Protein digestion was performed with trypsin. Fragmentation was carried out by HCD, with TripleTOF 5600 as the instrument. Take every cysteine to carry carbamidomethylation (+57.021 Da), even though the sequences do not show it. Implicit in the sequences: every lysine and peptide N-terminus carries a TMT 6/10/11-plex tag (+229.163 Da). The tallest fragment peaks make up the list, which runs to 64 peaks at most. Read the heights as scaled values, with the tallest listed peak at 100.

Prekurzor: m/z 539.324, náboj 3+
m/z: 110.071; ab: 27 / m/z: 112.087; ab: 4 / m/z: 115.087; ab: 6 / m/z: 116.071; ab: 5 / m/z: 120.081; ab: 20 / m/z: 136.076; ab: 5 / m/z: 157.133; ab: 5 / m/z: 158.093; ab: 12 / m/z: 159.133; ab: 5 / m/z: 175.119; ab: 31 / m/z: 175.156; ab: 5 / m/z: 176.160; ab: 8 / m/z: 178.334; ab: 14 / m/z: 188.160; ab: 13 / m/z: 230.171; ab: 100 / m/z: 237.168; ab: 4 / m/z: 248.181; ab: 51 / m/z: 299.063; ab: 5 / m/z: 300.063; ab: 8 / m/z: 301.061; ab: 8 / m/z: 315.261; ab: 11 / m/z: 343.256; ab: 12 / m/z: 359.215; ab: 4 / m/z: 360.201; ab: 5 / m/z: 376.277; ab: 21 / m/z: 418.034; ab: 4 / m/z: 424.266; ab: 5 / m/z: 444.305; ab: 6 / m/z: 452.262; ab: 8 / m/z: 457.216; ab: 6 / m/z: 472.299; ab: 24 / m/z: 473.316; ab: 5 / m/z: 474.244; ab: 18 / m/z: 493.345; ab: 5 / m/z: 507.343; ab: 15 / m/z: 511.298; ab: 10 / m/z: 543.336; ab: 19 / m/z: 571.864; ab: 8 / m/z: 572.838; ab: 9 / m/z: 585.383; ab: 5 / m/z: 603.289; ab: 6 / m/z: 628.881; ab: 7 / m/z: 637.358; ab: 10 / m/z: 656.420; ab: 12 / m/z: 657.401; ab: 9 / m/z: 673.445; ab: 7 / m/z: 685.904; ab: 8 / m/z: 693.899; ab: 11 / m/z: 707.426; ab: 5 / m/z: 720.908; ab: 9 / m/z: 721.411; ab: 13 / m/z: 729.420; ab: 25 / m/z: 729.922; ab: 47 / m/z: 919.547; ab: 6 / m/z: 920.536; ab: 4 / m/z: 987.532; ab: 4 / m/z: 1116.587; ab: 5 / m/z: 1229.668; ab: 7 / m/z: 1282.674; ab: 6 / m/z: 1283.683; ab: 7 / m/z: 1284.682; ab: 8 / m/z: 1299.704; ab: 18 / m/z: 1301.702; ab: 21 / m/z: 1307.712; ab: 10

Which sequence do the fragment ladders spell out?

The precursor has m/z 539.324 and charge 3+, which gives a neutral mass of 1614.950 Da.

y series, reading in from the C-terminus, initial value water plus a proton (19.018):
y1 175.119: +156.101 = R
y 360.201: +185.082 = maybe A + N, or G + Q; order not shown
y 474.244: +114.043 = N
y 603.289: +129.045 = E
Beyond the last y ion, up to the whole peptide (MH+): 1012.67 = unidentified residues

Stepping through the b ions from the N-terminus, beginning from a proton (1.007):
b1 343.256: +342.249 = L/I with the terminal +229.16
b2 472.299: +129.043 = E
b3 543.336: +71.037 = A
b4 656.420: +113.084 = L/I

The complement of y 603.289 lies 357.26 from b 656.420: K(+229.16)

These steps get as far as LEALKEN[185.082]R, leaving the gaps open. Mass does not tell L from I, so L stands for either.

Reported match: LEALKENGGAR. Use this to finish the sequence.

185.082 = GGA (calculated 185.080)
Total: 1614.946 Da calculated, 1614.950 Da from the precursor.

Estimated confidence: 0.99
What each peak is: {"175.119": "y1", "360.201": "y4", "474.244": "y5", "603.289": "y6", "572.838": "y9++", "637.358": "y10++", "343.256": "b1", "472.299": "b2", "543.336": "b3", "656.420": "b4", "507.343": "b5++", "571.864": "b6++", "628.881": "b7++", "657.401": "b8++", "685.904": "b9++", "158.093": "y1-NH3", "457.216": "y5-NH3", "315.261": "a1", "444.305": "a2", "112.087": "imm(R-NH3)", "230.171": "cleaved tag"}